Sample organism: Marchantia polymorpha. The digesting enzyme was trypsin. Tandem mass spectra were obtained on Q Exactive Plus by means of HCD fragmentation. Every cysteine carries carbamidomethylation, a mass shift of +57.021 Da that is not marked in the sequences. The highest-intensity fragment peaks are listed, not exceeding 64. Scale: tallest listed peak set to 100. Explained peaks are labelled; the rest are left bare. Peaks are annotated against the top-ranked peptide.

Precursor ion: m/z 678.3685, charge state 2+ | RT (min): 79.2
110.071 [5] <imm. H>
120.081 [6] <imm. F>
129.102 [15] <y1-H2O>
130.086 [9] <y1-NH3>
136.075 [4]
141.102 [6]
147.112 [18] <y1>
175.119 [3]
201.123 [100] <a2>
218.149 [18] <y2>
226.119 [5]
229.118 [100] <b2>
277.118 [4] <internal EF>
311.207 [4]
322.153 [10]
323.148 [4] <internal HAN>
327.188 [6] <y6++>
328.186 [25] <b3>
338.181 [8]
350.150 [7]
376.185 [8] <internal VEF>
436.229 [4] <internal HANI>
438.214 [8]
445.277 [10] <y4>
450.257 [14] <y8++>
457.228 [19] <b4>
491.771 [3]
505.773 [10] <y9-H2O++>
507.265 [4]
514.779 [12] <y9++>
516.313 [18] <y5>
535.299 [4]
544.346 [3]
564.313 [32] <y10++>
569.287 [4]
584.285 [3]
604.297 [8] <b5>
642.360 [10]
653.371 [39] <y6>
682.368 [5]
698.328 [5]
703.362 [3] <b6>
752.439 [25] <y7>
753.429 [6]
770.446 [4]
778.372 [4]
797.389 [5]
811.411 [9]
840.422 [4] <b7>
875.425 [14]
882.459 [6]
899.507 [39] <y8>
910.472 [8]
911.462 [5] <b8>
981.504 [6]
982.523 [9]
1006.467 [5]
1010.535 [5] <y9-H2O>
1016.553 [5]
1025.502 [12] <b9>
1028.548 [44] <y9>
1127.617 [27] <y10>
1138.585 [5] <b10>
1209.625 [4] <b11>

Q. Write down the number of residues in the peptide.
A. The peptide is 12 residues long.

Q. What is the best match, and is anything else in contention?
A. DIVEFVHANIAK (99%)

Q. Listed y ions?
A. y1, y2, y4, y5, y6, y7, y8, y9 and y10.

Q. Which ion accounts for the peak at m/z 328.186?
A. At m/z 328.186: b3, corresponding to the first 3 residues (DIV), charge 1+.